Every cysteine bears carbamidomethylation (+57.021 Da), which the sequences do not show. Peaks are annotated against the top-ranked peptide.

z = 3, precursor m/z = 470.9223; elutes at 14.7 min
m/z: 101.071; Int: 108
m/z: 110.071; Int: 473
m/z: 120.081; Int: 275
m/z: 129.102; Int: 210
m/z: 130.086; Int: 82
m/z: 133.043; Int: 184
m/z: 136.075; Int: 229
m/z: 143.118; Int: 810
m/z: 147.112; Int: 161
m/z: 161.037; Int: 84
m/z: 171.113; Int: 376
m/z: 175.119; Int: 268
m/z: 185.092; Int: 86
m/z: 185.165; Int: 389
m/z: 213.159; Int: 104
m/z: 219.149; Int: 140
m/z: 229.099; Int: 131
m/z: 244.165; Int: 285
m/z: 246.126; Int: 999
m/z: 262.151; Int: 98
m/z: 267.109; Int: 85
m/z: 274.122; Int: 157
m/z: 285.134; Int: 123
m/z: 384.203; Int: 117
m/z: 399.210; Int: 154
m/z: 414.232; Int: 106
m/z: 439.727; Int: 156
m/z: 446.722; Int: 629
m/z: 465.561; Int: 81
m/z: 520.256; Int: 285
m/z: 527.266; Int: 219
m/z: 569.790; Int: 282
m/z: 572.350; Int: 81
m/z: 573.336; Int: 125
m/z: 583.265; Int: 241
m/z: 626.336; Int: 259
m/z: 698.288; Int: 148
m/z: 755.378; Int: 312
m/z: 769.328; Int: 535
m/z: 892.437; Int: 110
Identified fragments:
y(1)	147.112
b(2)	213.159
y(1)-H2O	129.102
y(1)-NH3	130.086
y(9)-NH3(2+)	527.266
a(2)	185.165
imm(Q)	101.071
imm(H)	110.071
Plausible peptides:
1) LVQLVQGM(ox)QHNK (confidence 60%)

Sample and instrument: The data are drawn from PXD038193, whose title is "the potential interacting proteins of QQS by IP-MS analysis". The biological source of the sample is Arabidopsis thaliana. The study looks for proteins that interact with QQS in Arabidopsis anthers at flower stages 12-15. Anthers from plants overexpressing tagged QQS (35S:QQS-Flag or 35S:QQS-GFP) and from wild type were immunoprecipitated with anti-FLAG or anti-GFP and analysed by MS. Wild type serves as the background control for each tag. Experimental condition: material: anthers; time: flower stage 12-15; genotype: QQS overexpression (35S:QQS-Flag); extract: anti-FLAG immunoprecipitation. The digestion used trypsin. The spectra come from LTQ, and fragmentation was by HCD.